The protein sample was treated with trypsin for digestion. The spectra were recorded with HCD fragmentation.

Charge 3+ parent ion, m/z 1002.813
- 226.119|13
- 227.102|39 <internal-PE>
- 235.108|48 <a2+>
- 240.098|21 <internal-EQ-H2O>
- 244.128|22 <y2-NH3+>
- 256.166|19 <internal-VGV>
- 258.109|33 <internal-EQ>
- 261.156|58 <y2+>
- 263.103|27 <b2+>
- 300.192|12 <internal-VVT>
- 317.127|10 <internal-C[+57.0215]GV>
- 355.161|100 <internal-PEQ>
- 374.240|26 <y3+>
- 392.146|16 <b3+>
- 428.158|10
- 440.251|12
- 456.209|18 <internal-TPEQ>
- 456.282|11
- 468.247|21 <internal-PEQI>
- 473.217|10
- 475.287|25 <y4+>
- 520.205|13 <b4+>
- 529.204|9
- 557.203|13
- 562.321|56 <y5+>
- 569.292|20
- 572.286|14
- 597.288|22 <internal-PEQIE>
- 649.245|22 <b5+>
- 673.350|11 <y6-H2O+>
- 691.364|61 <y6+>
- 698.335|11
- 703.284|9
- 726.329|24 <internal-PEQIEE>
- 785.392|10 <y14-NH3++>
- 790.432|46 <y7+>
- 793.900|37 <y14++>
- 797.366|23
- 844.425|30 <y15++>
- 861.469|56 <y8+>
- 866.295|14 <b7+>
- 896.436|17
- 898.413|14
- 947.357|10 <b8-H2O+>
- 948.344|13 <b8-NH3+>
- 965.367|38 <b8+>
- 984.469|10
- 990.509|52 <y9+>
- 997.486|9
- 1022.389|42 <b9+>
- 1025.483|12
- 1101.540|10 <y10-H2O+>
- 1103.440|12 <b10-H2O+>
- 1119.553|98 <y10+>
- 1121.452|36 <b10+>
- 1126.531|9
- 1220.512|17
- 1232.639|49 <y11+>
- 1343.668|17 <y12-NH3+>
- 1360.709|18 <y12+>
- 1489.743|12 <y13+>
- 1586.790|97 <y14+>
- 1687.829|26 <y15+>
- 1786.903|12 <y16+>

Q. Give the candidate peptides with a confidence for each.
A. DFEQEC[+57.0215]GVGVVVTPEQIEEAVESTINK (0.99)

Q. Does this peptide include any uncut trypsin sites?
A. None present.

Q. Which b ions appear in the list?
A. b2, b3, b4, b5, b7, b8, b9 and b10.